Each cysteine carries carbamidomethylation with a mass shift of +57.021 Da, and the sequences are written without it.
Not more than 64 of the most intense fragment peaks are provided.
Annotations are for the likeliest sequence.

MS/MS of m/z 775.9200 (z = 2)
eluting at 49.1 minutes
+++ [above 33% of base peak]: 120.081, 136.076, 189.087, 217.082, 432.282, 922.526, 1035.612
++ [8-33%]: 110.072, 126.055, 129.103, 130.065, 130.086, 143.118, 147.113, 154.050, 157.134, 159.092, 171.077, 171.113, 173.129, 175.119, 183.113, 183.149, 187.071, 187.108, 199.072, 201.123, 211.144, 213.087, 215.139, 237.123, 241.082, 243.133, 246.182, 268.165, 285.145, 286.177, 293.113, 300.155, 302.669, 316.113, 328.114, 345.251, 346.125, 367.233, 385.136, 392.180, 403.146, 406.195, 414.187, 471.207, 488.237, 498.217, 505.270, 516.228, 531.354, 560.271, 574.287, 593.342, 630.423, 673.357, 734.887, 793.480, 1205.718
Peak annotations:
147.113	y1 +K
246.182	y2 +V
345.251	y3 +V
432.282	y4 +S
531.354	y5 +V
630.423	y6 +V
793.480	y7 +Y
922.526	y8 +E
1035.612	y9 +L
1205.718	y11 +GL
217.082	b2 +SE
346.125	b3 +E
403.146	b4 +G
516.228	b5 +L
129.103	y1-18
130.086	y1-17
199.072	b2-18
328.114	b3-18
385.136	b4-18
498.217	b5-18
189.087	a2
488.237	a5
143.118	internal GL-28
171.113	internal GL
187.071	internal EG
187.108	internal VS
215.139	internal LE-28
243.133	internal LE
268.165	internal VVS-18
286.177	internal VVS
293.113	internal EY
300.155	internal EGL
316.113	internal EEG
392.180	internal EYV
406.195	internal LEY
505.270	internal LEYV
136.076	immonium Y
Matches:
  SEEGLLEYVVSVVK (99%)
Modifications: none | Molecular formula: C70H115N15O24 | Precursor error: +1.0 ppm | Backbone bonds with an ion: 12 of 13 | Protein: Tegumental antigen (EmuJ_001201000, A0A068XYX1) | Location: 156-169 | Taxon: Echinococcus multilocularis

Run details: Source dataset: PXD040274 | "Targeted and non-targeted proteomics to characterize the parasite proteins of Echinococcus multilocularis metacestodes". The origin of the sample is Echinococcus multilocularis. The study characterises the proteome of in vitro grown Echinococcus multilocularis metacestodes, comparing vesicle tissue, vesicle fluid and conditioned culture medium, plus vesicle fluid from infected mice, and uses targeted proteomics to follow uptake of HA-tagged antigen B subunits. The sample: material: metacestode vesicle tissue; method: nanoLC C18, Q Exactive, data-dependent label-free. Protease: trypsin. These are HCD spectra.